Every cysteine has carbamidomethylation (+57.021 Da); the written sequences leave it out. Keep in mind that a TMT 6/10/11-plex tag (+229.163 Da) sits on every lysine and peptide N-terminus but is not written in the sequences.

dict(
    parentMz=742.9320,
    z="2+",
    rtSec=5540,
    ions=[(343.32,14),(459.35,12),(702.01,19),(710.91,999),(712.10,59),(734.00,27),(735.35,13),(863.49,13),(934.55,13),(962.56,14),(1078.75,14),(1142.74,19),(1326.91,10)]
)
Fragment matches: 343.32 is b1 | 459.35 is a3 | 734.00 is p-H2O++ | 735.35 is b5 | 863.49 is b6 | 962.56 is b7
Sequences that fit:
1. LSGTFQVM(ox)K | fairly confident, 90%
PTMs: oxidation on M8 | Calculated mass: 1483.8474 Da | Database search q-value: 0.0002 | Species: Paratrimastix pyriformis

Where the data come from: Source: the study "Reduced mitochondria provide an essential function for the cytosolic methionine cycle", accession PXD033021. The sample analysed here came from Paratrimastix pyriformis. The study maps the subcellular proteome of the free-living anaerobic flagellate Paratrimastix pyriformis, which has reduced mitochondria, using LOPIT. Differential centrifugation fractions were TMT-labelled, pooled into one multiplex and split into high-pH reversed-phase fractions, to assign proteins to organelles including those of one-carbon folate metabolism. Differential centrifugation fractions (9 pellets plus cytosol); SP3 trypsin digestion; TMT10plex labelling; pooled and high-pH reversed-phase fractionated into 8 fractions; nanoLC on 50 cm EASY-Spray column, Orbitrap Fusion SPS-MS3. The sample: material: cells; tmt channels: differential centrifugation subcellular fractions (LOPIT). The proteins underwent trypsin digestion. Acquisition: CID on Orbitrap Fusion. Fragment m/z values are accurate only to about 0.5.